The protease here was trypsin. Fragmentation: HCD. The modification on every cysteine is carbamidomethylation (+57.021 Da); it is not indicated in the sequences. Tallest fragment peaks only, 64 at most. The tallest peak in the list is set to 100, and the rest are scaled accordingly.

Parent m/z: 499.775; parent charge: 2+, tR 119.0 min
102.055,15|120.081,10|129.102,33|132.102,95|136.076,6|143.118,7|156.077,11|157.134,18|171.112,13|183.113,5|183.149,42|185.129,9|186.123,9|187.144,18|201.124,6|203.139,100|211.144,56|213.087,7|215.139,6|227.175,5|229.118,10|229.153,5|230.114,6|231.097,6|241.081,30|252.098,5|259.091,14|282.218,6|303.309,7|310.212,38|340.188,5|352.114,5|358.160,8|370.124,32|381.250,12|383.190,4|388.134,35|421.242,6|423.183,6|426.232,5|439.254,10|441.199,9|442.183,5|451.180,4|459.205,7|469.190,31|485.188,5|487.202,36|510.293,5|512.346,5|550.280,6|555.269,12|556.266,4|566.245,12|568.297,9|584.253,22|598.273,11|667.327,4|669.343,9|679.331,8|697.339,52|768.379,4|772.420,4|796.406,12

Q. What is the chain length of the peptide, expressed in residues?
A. A total of 9 residues.

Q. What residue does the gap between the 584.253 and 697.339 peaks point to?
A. For a gap of 113.086, the match is leucine or isoleucine (L/I), with residue mass 113.084.

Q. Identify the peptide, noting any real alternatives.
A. EEEVPLVAL (prob. 99%)

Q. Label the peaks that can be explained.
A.
y2 203.139
y1 132.102
internal-PL 211.144
b6 697.339
internal-PL-28 183.149
internal-VPL 310.212
b4 487.202
b3 388.134
b3-18 370.124
b4-18 469.190
b2-18 241.081
b5 584.253
a1 102.055
b2 259.091
internal-VA 171.112
b7 796.406
b5-18 566.245
internal-PLVA 381.250
internal-EVPL 439.254
internal-EV 229.118
a6 669.343
y2-18 185.129
b6-18 679.331
internal-EEV 358.160
internal-VA-28 143.118
a4 459.205
a2 231.097
internal-EV-28 201.124
y5 512.346